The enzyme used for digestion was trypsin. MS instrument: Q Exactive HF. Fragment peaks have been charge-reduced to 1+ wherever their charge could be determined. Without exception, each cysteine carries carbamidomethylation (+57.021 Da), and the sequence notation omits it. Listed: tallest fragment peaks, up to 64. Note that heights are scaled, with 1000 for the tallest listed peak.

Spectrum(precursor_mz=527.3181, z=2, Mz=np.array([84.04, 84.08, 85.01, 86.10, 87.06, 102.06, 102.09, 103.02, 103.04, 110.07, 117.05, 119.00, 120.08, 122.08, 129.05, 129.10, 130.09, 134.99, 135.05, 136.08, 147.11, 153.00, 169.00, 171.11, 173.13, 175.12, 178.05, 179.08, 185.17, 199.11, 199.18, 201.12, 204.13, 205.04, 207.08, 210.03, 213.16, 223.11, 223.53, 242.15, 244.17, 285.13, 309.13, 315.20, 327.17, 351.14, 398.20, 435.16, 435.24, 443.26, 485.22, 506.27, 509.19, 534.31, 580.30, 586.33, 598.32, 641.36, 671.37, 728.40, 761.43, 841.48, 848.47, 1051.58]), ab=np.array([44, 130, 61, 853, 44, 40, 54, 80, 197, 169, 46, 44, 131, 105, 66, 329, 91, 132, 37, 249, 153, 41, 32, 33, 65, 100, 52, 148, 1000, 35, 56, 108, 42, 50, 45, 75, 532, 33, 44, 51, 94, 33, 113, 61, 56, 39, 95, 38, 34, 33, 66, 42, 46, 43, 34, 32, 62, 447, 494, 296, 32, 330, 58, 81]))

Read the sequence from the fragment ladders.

Neutral mass 1052.622 Da (precursor m/z 527.3181, 2+).

For the y series, read from the C-terminus and start from water plus a proton (19.018):
y1 147.11: +128.09 = K
y2 244.17: +97.06 = P
y3 315.20: +71.03 = A
y4 443.26: +128.06 = Q
y6 641.36: +198.10 = a mass that would fit P + T
y7 728.40: +87.04 = S
y8 841.48: +113.08 = L/I
Taking the last y ion from MH+ leaves 212.15 = a mass that would fit L/I + V

Together the steps give [212.15 Da]LS[198.10 Da]QAPK, with each open stretch written as its mass. Leu and Ile weigh the same, so both are written L.

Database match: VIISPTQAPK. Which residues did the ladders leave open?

212.15 Da is VI, whose residues add up to 212.152.
198.10 Da is PT, whose residues add up to 198.100.
Total: 1052.623 Da calculated, 1052.622 Da from the precursor.

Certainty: confident, 99%
Assignments: 185.17 a2 | 86.10 imm. L/I | 213.16 b2 | 641.36 y6 | 841.48 y8 | 129.10 y1-18 | 728.40 y7 | 147.11 y1 | 84.08 imm. K-17 | 201.12 IS internal | 398.20 PTQA internal | 244.17 y2 | 130.09 y1-17 | 173.13 IS-28 internal | 315.20 y3 | 84.04 imm. Q-17 | 199.11 PT internal | 171.11 PT-28 internal | 443.26 y4